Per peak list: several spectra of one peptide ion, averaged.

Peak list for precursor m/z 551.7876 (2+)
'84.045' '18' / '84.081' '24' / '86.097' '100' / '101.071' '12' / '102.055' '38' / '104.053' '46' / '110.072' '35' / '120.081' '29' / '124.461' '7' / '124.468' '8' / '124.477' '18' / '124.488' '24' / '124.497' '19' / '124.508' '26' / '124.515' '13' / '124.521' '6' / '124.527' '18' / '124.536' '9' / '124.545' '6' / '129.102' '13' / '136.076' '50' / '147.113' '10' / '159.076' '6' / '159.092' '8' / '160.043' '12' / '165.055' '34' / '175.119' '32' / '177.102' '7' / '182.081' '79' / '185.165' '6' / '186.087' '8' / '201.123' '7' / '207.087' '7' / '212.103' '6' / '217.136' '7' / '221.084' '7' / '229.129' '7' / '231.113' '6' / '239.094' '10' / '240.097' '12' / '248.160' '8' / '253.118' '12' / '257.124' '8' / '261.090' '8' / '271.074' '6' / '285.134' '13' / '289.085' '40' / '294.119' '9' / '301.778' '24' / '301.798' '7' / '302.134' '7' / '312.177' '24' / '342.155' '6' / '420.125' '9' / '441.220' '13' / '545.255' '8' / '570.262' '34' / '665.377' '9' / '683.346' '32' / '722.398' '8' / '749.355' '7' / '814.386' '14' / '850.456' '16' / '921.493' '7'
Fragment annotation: 182.081 -> y1, 253.118 -> y2, 285.134 -> b2, 342.155 -> b3, 665.377 -> b6, 722.398 -> b7, 850.456 -> b9, 921.493 -> b10, 186.087 -> int(GAG), 257.124 -> int(GAGA), 86.097 -> immonium L/I, 110.072 -> immonium H, 120.081 -> immonium F, 136.076 -> immonium Y
Top hit: FHGPIIGAGAY - very high, 99%
Formula: C53H75N13O13; Calculated monoisotopic mass: 1101.5607 Da; Source protein: N-ethylmaleimide reductase (nemA, P77258); Protein positions: 294-304; Organism: Escherichia coli; Stretches of unproven order: F1-H2, P4-I6, A8-G9

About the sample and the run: Sample organism: Escherichia coli. Tandem mass spectra were obtained by HCD.